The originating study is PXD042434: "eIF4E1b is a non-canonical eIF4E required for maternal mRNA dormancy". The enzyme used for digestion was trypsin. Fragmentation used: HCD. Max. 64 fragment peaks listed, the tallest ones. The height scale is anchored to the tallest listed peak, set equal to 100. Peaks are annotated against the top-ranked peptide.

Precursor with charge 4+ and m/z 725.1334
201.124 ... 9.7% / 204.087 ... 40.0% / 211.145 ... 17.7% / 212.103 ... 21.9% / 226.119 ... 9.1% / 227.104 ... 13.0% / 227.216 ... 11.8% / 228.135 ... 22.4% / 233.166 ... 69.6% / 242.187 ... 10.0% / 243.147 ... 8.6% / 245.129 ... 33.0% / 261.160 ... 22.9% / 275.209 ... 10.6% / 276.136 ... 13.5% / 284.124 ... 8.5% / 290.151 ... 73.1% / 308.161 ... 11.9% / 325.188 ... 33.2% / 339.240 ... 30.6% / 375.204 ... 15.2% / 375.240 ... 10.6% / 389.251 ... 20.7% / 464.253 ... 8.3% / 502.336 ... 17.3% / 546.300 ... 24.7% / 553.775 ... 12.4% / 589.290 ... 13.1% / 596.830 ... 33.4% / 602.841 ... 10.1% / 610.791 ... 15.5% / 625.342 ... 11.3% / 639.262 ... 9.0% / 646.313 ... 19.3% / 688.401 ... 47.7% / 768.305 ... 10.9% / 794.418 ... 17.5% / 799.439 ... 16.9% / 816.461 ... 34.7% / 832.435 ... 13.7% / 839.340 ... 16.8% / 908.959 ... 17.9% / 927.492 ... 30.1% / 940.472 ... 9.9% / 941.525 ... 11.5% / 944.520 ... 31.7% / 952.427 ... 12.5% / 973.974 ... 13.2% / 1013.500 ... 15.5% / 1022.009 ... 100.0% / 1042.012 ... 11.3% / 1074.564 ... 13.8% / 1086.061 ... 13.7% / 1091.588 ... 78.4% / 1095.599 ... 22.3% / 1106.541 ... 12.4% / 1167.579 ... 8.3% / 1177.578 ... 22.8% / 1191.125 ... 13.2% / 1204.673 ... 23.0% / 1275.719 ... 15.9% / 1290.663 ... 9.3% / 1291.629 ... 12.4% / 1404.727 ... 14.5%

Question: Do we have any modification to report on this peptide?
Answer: Modifications to report: none.

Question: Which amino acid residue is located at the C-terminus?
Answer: Lysine (K).

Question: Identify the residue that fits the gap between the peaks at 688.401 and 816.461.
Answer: The separation is 128.060, consistent with glutamine (Q) at residue mass 128.059.

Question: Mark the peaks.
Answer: y2 +KK at 275.209 | y3 +N at 389.251 | y4 +I at 502.336 | y6 +GE at 688.401 | y7 +Q at 816.461 | y8 +Q at 944.520 | y9 +F at 1091.588 | y9^2+ at 546.300 | y10 +I at 1204.673 | y10^2+ at 602.841 | y11 +A at 1275.719 | y16^2+ at 908.959 | y18^2+ +PE at 1022.009 | y19^2+ +K at 1086.061 | y21^2+ +PL at 1191.125 | y21^3+ at 794.418 | y22^3+ +N at 832.435 | b3 +AAF at 290.151 | y7-17 at 799.439 | y8-17 at 927.492 | y8-17^2+ at 464.253 | y9-17 at 1074.564 | y18-17^2+ at 1013.500 | internal PL at 211.145 | internal NP at 212.103 | internal PE at 227.104 | internal IN at 228.135 | internal FI-28 at 233.166 | internal LK at 242.187 | internal NK at 243.147 | internal FI at 261.160 | internal FQ at 276.136 | internal PEG at 284.124 | internal INP at 325.188 | internal PLK at 339.240 | internal FIN at 375.204 | internal PEGPEE at 639.262

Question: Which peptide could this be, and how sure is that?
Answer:
1. AAFINPLKPEGPEEEAIFQQGEINKK	almost certain

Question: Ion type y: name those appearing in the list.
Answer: y2, y3, y4, y6, y7, y8, y9, y10, y11, y16, y18, y19, y21 and y22.